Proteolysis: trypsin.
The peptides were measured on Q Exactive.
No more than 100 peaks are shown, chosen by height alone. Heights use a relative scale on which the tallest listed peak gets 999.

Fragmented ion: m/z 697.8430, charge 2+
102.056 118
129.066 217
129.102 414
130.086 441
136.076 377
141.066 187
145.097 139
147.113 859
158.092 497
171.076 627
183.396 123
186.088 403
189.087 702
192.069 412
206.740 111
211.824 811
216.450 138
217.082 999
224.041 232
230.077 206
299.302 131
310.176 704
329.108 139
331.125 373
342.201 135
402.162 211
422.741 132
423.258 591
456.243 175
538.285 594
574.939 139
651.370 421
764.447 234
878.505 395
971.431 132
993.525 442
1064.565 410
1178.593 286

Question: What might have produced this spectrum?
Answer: TDNADNLIDLYK [confident]

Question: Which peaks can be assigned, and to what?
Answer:
y1-H2O: 129.10
y1-NH3: 130.09
Y immonium: 136.08
y1: 147.11
int. NA-CO: 158.09
int. NA: 186.09
a2: 189.09
b2: 217.08
int. DN: 230.08
y2: 310.18
b3: 331.13
int. LID: 342.20
b4: 402.16
y3: 423.26
int. DNLI: 456.24
y4: 538.29
y5: 651.37
y7: 878.51
y8: 993.53
y9: 1064.57